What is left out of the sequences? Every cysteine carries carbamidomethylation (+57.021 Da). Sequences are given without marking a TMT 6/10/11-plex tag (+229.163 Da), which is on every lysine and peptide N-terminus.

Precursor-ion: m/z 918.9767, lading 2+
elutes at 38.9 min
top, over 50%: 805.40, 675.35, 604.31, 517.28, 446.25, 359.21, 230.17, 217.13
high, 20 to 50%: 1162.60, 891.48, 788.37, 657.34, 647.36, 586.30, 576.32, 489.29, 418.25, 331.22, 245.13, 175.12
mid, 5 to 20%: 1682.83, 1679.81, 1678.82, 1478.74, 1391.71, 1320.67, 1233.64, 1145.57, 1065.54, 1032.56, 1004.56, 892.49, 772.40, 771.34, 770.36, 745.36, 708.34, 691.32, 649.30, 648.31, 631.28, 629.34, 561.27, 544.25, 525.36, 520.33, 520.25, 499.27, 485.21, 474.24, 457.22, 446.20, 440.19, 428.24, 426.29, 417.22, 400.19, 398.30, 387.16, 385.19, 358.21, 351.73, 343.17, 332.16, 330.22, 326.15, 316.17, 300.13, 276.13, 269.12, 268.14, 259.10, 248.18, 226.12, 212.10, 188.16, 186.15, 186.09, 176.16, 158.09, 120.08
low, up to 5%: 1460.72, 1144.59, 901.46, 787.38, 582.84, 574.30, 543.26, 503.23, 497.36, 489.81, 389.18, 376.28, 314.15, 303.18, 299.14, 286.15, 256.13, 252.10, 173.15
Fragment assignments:
120.08: immonium F
158.09: y1-NH3
175.12: y1
186.09: int(GQ)
217.13: int(PF-CO)
230.17: tag ion
245.13: int(PF)
256.13: int(SAP)
259.10: int(SGGG)
286.15: y2-NH3
300.13: int(GGGQ)
303.18: y2
314.15: int(PFS-H2O)
316.17: int(APF)
331.22: a1
332.16: int(PFS)
343.17: y3-NH3
358.21: int(PFI)
359.21: b1
389.18: int(PFSG)
400.19: y4-NH3
417.22: y4
418.25: a2
428.24: b2-H2O
446.20: int(PFSGG)
446.25: b2
457.22: y5-NH3
474.24: y5
489.29: a3
499.27: b3-H2O
503.23: int(PFSGGG)
517.28: b3
543.26: y6-H2O
544.25: y6-NH3
561.27: y6
576.32: a4
586.30: b4-H2O
604.31: b4
647.36: a5
657.34: b5-H2O
675.35: b5
691.32: y7-NH3
708.34: y7
772.40: b6
787.38: y8-H2O
788.37: y8-NH3
805.40: y8
901.46: b7-H2O
1004.56: a8
1032.56: b8
1065.54: y10
1144.59: y11-H2O
1145.57: y11-NH3
1162.60: y11
1233.64: y12
1320.67: y13
1391.71: y14
1460.72: y15-H2O
1478.74: y15
Proposed peptides: {"ESASAPFIPFSGGGQR": 0.99}
Calculated monoisotopic mass: 1835.9369 Da | Error: +1.1 ppm | Cleavages seen: 13 of 15 | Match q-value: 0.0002 | Source protein: Tether containing UBX domain for GLUT4 (Aspscr1, A6HLH6) | Residues: 252-267 | Neutral mass: 1835.939 Da | Order taken from the database: F7-I8

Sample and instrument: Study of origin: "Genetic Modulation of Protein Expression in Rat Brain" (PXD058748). This sample is of Rattus norvegicus origin. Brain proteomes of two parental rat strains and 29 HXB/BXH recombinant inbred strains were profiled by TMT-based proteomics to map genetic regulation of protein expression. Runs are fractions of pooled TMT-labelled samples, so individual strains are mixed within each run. Recorded for this sample: material: whole brain. For digestion, trypsin was used. Spectra were acquired by HCD fragmentation; the instrument was Orbitrap Fusion.